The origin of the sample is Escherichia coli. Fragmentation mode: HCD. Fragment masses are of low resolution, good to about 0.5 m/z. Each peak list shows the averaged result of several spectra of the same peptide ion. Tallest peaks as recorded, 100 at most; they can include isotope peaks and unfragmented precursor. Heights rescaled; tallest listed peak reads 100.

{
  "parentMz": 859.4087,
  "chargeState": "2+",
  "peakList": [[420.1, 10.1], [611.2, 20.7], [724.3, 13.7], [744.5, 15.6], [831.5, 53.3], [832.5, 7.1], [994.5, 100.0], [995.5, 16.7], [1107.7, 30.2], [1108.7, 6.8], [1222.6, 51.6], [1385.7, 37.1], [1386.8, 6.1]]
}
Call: SGGMYDIYSVVQGVDK
Probability: 90%
Modifications: none; Chemical formula: C75H116N18O26S; Calculated mass: 1716.8029 Da; From protein: NADH-quinone oxidoreductase subunit B (nuoB, P0AFC7)
Peak identities: 744.5: y7; 831.5: y8; 994.5: y9; 1107.7: y10; 1222.6: y11; 1385.7: y12; 611.2: b6; 724.3: b7; 832.5: y8 isotope; 995.5: y9 isotope; 1108.7: y10 isotope; 1386.8: y12 isotope